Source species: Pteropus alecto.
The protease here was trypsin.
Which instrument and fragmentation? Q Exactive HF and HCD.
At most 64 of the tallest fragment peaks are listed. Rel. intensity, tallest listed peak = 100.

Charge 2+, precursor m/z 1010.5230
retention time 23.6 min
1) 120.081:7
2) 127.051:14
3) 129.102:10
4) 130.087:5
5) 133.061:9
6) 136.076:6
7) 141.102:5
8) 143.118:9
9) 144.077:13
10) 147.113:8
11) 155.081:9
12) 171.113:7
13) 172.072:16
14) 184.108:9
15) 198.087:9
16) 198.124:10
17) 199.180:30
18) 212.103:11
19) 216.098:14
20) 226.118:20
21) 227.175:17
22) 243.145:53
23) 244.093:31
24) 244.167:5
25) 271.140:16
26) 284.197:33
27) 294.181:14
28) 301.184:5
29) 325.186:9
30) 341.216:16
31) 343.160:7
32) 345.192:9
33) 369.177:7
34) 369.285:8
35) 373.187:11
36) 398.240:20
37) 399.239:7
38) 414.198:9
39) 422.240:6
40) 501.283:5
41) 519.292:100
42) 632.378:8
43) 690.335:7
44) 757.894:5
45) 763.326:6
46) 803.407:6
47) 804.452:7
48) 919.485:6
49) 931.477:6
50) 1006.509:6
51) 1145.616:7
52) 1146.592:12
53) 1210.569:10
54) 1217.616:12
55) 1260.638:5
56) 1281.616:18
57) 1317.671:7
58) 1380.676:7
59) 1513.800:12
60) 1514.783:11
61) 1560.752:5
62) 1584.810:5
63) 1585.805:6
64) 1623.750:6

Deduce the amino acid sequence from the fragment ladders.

Converting the precursor at m/z 1010.5230 (2+) to neutral mass gives 2019.031 Da.

The y series goes from the C-terminus, and its starting value is water plus a proton (19.018):
y1 147.113: +128.095 = K
y2 294.181: +147.068 = F
y? 422.240: +128.059 = a gap that may be Q, or A + G (this step gives no order)
y? 519.292: +97.052 = P
y? 632.378: +113.086 = L/I
y? 804.452: +172.074 = a gap that may be A + T (this step gives no order)
y? 919.485: +115.033 = D
y? 1006.509: +87.024 = S
y? 1210.569: +204.060 = a gap that may be G + M(+15.99) (this step gives no order)
y? 1281.616: +71.047 = A
y? 1380.676: +99.060 = V
y? 1623.750: +243.074 = a gap that may be D + Q, or E + N (this step gives no order)
Interval from the last y ion to the full peptide (MH+): 396.29 = residues left unassigned

b series (read from the N-terminus; start 1.007, a proton):
b2 227.175: +226.168 = a mass that would fit L/I + L/I
b3 284.197: +57.022 = G

Between the cleavages of b 284.197 and y 1623.750, by the precursor mass: 113.10 = L/I

Combined: [226.168]GL[243.074]VA[204.060]SD[172.074]LP[128.059]FK. These steps give only the mass of each gap. L stands for leucine or isoleucine, which have the same mass.

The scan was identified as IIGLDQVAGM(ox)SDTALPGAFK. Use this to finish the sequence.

226.168 = II (calculated 226.168)
243.074 = DQ (calculated 243.086)
204.060 = GM(ox) (calculated 204.057)
172.074 = TA (calculated 172.085)
128.059 = GA (calculated 128.059)
Peptide mass: 2019.035 Da (calculated).

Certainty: confident, 99%
Peak labels: 519.292 = y5; 284.197 = b3; 199.180 = a2; 226.118 = PGA internal; 1281.616 = y13; 227.175 = b2; 294.181 = y2; 1217.616 = y13-CH4SO; 373.187 = PGAF internal; 129.102 = y1-H2O; 1210.569 = y12; 414.198 = GLDQ internal; 147.113 = y1; 632.378 = y6; 804.452 = y8; 1380.676 = y14; 120.081 = imm. F; 343.160 = DQV internal; 919.485 = y9; 1623.750 = y16; 422.240 = y4; 1006.509 = y10; 130.087 = y1-NH3